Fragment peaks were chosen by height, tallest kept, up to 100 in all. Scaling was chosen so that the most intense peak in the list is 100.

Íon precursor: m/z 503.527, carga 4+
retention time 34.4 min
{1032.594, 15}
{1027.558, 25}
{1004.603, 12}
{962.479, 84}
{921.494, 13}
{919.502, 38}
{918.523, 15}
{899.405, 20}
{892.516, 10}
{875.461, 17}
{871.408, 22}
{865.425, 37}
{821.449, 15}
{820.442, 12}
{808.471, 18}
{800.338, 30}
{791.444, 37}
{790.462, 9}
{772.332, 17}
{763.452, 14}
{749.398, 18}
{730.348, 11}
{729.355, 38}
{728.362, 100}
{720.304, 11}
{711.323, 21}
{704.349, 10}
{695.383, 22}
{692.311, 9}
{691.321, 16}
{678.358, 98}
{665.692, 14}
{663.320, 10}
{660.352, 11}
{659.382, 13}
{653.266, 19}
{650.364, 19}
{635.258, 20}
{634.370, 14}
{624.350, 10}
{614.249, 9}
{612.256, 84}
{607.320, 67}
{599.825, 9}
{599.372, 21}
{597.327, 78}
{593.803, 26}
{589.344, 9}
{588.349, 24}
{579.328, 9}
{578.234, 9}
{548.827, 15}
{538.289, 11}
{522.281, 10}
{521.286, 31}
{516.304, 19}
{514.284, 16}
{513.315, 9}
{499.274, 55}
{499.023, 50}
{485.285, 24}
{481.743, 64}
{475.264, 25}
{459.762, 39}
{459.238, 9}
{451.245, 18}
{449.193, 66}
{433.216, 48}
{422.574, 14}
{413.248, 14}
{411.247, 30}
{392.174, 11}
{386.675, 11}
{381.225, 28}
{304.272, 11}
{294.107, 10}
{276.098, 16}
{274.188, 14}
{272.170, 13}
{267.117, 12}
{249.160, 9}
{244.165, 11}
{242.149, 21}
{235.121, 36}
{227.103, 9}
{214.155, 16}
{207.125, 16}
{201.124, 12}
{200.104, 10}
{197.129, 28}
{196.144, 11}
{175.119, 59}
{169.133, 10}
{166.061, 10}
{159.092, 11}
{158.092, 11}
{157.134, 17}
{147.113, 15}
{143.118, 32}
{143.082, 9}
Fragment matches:
175.119  y1 +R
274.188  y2 +V
411.247  y3 +H
597.327  y4 +W
728.362  y5 +M
865.425  y6 +H
433.216  y6(2+)
962.479  y7 +P
481.743  y7(2+)
538.289  y8(2+) +L
242.149  b2 +QL
624.350  b5 +RPE
695.383  b6 +A
808.471  b7 +L
158.092  y1-NH3
593.803  y9-NH3(2+)
381.225  b3-NH3
607.320  b5-NH3
678.358  b6-NH3
790.462  b7-H2O
791.444  b7-NH3
918.523  b8-H2O
919.502  b8-NH3
459.762  b8-H2O(2+)
1032.594  b9-NH3
516.304  b9-H2O(2+)
214.155  a2
499.023  precursor-H2O(4+)
499.274  precursor-NH3(4+)
207.125  internal-PH-CO
227.103  internal-PE
235.121  internal-PH
159.092  immonium W
Best match: QLRPEALQLPHMWHVR (prob. 0.99)
Mods: none
Formula: C91H143N29O21S
Bonds covered: 12 of 15
Protein: Transmembrane protein (TGGT1_215980, A0A125YHJ3)
Location: 119-134
Taxon: Toxoplasma gondii

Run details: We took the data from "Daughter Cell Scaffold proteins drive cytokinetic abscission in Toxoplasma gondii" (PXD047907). This one is from Toxoplasma gondii GT1. Conditions of this sample: material: tachyzoites. Protein cleavage by trypsin. Instrument | Q Exactive.